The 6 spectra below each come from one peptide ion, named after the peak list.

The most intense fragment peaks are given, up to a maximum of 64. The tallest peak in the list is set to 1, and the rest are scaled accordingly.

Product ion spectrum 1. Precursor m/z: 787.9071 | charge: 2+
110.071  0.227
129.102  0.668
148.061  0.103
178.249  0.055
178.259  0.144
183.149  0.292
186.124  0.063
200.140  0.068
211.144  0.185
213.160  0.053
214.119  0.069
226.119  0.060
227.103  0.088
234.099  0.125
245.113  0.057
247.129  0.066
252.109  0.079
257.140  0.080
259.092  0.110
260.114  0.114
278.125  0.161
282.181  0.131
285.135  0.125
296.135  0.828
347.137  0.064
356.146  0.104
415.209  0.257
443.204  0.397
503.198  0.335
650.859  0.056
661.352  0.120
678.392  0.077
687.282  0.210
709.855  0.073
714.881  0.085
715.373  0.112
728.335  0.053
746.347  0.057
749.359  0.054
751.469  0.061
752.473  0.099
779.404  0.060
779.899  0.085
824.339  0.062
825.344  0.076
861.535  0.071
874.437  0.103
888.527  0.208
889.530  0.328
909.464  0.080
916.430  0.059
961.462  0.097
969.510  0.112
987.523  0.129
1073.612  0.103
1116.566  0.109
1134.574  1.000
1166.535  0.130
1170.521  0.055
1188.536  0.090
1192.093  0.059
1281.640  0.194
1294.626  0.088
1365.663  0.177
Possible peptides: {"PLAKDLLHPSPEEE": "90%"}
Molecular formula: C70H111N17O24
Precursor mass error: +0.5 ppm
Assignments:
| m/z | ion |
|---|---|
| 110.071 | H immonium |
| 148.061 | y1 |
| 183.149 | a2 |
| 211.144 | b2 |
| 259.092 | y2-H2O |
| 282.181 | b3 |
| 356.146 | int. PEE |
| 503.198 | y4 |
| 687.282 | y6 |
| 751.469 | b7 |
| 824.339 | y7 |
| 888.527 | b8 |

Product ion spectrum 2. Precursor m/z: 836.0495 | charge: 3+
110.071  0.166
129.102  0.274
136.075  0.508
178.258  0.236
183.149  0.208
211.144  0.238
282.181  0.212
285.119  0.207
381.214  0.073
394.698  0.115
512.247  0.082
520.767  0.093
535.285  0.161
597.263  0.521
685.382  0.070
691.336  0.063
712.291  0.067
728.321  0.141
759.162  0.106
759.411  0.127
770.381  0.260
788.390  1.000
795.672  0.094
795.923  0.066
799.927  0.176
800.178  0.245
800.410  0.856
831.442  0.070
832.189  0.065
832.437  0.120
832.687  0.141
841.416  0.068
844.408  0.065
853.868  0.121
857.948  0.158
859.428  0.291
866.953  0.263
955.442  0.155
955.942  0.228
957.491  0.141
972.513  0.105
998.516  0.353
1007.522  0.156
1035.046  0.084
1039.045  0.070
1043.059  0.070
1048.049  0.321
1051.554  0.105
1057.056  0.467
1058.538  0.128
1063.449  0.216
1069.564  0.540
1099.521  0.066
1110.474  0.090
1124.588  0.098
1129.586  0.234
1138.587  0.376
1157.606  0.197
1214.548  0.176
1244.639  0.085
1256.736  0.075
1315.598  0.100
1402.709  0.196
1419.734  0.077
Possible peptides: {"MNRVLADPSDDTKGFFDPNTHE": "90%"}
Molecular formula: C107H160N30O38S
Precursor mass error: +1.4 ppm
Assignments:
| m/z | ion |
|---|---|
| 110.071 | H immonium |
| 285.119 | y2 |
| 597.263 | y5 |
| 685.382 | b6 |
| 712.291 | y6 |
| 800.410 | b7 |
| 853.868 | y15++ |
| 955.442 | b17++ |
| 955.942 | b17++ M+1 |
| 1063.449 | y9 |
| 1099.521 | b10 |
| 1214.548 | b11 |
| 1315.598 | b12 |

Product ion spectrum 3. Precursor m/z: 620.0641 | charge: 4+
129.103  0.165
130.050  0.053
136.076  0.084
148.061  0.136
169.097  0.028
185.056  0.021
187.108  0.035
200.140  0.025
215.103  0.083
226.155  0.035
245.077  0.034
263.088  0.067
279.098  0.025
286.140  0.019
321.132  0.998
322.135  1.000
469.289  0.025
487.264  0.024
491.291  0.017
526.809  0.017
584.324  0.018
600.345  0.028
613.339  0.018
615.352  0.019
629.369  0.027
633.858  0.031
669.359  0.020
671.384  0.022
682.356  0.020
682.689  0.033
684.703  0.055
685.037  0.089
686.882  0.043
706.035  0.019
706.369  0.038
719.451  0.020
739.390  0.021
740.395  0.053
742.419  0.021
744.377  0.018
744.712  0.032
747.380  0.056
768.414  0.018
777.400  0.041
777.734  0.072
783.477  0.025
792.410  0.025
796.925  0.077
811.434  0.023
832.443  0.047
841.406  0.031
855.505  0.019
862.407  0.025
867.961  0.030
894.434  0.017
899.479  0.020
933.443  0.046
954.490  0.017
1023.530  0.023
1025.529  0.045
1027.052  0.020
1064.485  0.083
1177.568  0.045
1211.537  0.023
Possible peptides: {"VDAPKSQDLAKIMADIRAQYDE": "90%"}
Molecular formula: C106H173N29O37S
Precursor mass error: +0.2 ppm
Assignments:
| m/z | ion |
|---|---|
| 130.050 | y1-H2O |
| 136.076 | Y immonium |
| 148.061 | y1 |
| 187.108 | a2 |
| 215.103 | b2 |
| 245.077 | y2-H2O |
| 263.088 | y2 |
| 286.140 | b3 |
| 633.858 | b12++ |
| 684.703 | b19+++ |
| 685.037 | b19+++ M+1 |
| 777.400 | b21+++ |
| 777.734 | b21+++ M+1 |
| 792.410 | b15++ |
| 841.406 | b8 |
| 894.434 | y7 |
| 954.490 | b9 |
| 1025.529 | b10 |
| 1211.537 | y10 |

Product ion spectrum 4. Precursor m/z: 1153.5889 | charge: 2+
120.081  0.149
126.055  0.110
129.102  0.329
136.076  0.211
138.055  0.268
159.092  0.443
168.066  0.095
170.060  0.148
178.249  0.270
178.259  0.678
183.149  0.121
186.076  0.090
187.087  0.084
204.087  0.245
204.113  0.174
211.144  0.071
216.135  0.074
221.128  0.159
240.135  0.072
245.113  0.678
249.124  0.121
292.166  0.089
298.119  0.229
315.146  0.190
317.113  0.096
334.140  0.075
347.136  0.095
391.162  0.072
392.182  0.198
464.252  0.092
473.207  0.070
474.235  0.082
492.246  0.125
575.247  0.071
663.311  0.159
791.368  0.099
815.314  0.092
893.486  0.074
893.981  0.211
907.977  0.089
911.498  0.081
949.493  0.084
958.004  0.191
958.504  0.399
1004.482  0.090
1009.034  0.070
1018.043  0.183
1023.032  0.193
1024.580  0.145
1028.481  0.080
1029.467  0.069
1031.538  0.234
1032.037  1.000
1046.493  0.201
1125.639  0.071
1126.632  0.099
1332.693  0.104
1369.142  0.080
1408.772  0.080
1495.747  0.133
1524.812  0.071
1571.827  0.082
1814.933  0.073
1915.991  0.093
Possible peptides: {"TFSGVYKKLTGKDVNFEFPE": "90%"}
Molecular formula: C108H160N24O32
Precursor mass error: +0.1 ppm
Assignments:
| m/z | ion |
|---|---|
| 120.081 | F immonium |
| 136.076 | Y immonium |
| 221.128 | a2 |
| 245.113 | y2 |
| 249.124 | b2 |
| 391.162 | int. NFE |
| 392.182 | y3 |
| 464.252 | a5 |
| 474.235 | b5-H2O |
| 492.246 | b5 |
| 893.486 | b16++ |
| 907.977 | y15++ |
| 911.498 | b8 |
| 949.493 | b17-NH3++ |
| 958.004 | b17++ |
| 958.504 | b17++ M+1 |
| 1023.032 | b18-NH3++ |
| 1024.580 | b9 |
| 1031.538 | b18++ |
| 1125.639 | b10 |
| 1814.933 | y15 |

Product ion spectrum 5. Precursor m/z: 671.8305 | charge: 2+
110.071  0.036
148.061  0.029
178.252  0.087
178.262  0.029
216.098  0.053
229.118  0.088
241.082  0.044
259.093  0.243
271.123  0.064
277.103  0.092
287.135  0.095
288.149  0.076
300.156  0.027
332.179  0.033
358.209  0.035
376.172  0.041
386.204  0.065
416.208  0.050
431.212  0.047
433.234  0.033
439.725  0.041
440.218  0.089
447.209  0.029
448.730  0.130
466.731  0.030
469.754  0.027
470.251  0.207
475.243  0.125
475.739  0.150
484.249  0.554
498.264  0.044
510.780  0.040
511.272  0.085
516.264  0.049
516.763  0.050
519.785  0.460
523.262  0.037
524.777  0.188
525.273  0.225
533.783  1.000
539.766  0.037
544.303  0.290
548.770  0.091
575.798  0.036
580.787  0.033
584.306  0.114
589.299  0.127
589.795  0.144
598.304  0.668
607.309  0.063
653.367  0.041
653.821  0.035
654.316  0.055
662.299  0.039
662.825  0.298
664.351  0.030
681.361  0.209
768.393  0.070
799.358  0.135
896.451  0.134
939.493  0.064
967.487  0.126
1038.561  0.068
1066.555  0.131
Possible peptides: {"MRQKHSQAVEE": "99%"}
Molecular formula: C54H91N19O19S
Precursor mass error: +0.4 ppm
Assignments:
| m/z | ion |
|---|---|
| 110.071 | H immonium |
| 148.061 | y1 |
| 216.098 | int. SQ |
| 229.118 | int. VE |
| 259.093 | y2-H2O |
| 271.123 | b2-NH3 |
| 277.103 | y2 |
| 287.135 | int. SQA |
| 288.149 | b2 |
| 300.156 | int. AVE |
| 332.179 | b5-H2O++ |
| 376.172 | y3 |
| 386.204 | int. SQAV |
| 416.208 | b3 |
| 439.725 | b7-H2O++ |
| 440.218 | b7-NH3++ |
| 447.209 | y4 |
| 448.730 | b7++ |
| 475.243 | b8-H2O++ |
| 475.739 | b8-NH3++ |
| 484.249 | b8++ |
| 524.777 | b9-H2O++ |
| 525.273 | b9-NH3++ |
| 533.783 | b9++ |
| 544.303 | b4 |
| 589.299 | b10-H2O++ |
| 589.795 | b10-NH3++ |
| 598.304 | b10++ |
| 653.367 | a5 |
| 662.299 | y6 |
| 662.825 | prec-H2O++ |
| 681.361 | b5 |
| 768.393 | b6 |
| 799.358 | y7 |
| 896.451 | b7 |
| 939.493 | a8 |
| 967.487 | b8 |
| 1038.561 | a9 |
| 1066.555 | b9 |

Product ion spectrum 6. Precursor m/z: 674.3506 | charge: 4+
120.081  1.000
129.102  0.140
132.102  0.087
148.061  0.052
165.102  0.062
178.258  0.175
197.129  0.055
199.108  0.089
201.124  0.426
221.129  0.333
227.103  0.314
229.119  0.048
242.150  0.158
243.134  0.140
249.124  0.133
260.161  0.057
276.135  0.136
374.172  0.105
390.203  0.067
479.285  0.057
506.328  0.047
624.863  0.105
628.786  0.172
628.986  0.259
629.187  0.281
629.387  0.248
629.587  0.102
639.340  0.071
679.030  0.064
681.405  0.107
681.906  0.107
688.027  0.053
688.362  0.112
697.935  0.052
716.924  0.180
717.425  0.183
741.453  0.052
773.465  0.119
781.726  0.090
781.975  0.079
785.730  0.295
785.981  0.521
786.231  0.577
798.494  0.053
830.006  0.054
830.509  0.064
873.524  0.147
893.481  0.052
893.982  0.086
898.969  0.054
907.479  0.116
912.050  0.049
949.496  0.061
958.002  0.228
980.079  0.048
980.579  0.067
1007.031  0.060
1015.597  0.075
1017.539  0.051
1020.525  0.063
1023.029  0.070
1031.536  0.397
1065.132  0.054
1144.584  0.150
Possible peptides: {"TFSGVYKKLTGKDVNFEFPEFQL": "90%"}
Molecular formula: C128H188N28O36
Precursor mass error: -0.3 ppm
Assignments:
| m/z | ion |
|---|---|
| 120.081 | F immonium |
| 132.102 | y1 |
| 221.129 | a2 |
| 242.150 | y2-H2O |
| 243.134 | y2-NH3 |
| 249.124 | b2 |
| 260.161 | y2 |
| 374.172 | int. EFP |
| 390.203 | y3-NH3 |
| 688.027 | b18+++ |
| 688.362 | b18+++ M+1 |
| 893.481 | b16++ |
| 893.982 | b16++ M+1 |
| 949.496 | b17-NH3++ |
| 958.002 | b17++ |
| 1023.029 | b18-NH3++ |
| 1031.536 | b18++ |
| 1144.584 | b20++ |

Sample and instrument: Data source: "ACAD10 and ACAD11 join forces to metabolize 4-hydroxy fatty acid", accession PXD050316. This one is from Homo sapiens. Conditions of this sample: material: cell lysate affinity pull-down; extract: anti-HA pull-down. The digest was prepared with Glu-C. For these measurements the instrument was Orbitrap Fusion Lumos and fragmentation was done by HCD.